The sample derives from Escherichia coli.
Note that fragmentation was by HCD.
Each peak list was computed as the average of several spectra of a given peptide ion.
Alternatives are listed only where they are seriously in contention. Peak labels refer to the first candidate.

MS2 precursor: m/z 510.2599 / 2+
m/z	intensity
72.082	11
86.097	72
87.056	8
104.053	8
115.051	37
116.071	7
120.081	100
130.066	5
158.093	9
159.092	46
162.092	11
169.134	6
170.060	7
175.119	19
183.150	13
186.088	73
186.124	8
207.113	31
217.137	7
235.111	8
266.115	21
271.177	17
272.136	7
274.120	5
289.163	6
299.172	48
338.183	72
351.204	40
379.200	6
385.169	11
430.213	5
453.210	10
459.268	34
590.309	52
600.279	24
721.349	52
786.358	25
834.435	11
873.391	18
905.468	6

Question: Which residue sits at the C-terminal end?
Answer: Arginine, i.e. R.

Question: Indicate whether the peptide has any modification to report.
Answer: Yes, the following: carbamylation on the N-terminus.

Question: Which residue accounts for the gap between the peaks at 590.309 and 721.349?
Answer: Taking the difference yields 131.040, in agreement with methionine (M), residue mass 131.040.

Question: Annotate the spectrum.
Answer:
86.097	L/I immonium
87.056	a1
104.053	M immonium
115.051	b1
158.093	a2
175.119	y1
186.088	b2
271.177	a3
272.136	y2-NH3
289.163	y2
299.172	b3
430.213	b4
459.268	y4
590.309	y5
721.349	y6
834.435	y7
905.468	y8

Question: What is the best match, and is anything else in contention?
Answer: [+43.0058]-AALMMGINR, 99%

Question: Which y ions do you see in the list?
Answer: y1, y2, y4, y5, y6, y7 and y8.

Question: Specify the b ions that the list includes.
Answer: b1, b2, b3 and b4.

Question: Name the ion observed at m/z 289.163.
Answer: m/z 289.163 represents y2, namely the last 2 residues (NR), charge 1+.

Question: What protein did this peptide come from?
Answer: DNA-binding protein Fis (fis, P0A6R3), residues 77 to 85.